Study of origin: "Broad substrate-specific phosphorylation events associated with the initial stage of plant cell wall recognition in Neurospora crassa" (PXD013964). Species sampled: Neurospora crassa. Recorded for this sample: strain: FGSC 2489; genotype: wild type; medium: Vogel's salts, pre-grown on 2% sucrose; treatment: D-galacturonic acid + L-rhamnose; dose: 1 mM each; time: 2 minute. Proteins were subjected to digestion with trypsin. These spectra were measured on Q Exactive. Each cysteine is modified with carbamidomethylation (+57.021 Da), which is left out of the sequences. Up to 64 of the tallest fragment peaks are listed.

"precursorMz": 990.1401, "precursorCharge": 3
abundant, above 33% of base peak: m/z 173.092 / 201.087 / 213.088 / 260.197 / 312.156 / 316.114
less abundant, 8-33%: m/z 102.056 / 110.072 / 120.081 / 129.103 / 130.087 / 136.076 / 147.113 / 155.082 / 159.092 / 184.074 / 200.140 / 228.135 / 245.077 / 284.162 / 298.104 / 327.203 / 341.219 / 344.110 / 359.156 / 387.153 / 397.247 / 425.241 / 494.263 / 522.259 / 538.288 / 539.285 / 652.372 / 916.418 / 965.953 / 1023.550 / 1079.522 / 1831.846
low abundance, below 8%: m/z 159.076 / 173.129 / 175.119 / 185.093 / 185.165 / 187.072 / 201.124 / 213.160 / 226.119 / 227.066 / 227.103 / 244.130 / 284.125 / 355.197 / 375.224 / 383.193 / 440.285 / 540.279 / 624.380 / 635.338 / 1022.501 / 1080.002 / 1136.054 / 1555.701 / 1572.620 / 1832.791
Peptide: AEDAPDVLNLVFESSENDRISEYDLK (confident, 99%)
Monoisotopic mass: 2967.3985 Da | Explained intensity: 82% | Source protein: DNA sliding clamp PCNA (pcn, Q7SF71) | Protein positions: 92-117 | Measured neutral mass: 2967.398 Da | Order not fixed by the main ion series: A1-E2, P5-V7, F12-E13, S14-D18, R19-E22
Annotated peaks:
- 316.114: b3
- 201.087: b2
- 213.088: PD internal
- 173.092: a2
- 312.156: PDV internal
- 260.197: y2
- 129.103: y1-H2O
- 147.113: y1
- 228.135: LN internal
- 120.081: immonium F
- 539.285: PDVLN internal
- 341.219: LNL internal
- 245.077: ED internal
- 102.056: immonium E
- 136.076: immonium Y
- 130.087: y1-NH3
- 327.203: VLN internal
- 359.156: a4
- 425.241: PDVL internal
- 965.953: y16++
- 298.104: b3-H2O
- 916.418: y15++
- 1079.522: y18++
- 200.140: LN-CO internal
- 1831.846: y15
- 387.153: b4
- 538.288: y4
- 1023.550: y8
- 185.093: PD-CO internal
- 1555.701: y13
- 1022.501: y17++
- 187.072: DA internal
- 201.124: IS internal
- 1136.054: y19++
- 440.285: VLNL internal
- 375.224: y3
- 185.165: VL-CO internal
- 383.193: APDV internal
- 213.160: VL internal
- 173.129: IS-CO internal
- 284.125: DAP internal
- 227.066: ED-H2O internal
- 159.076: DA-CO internal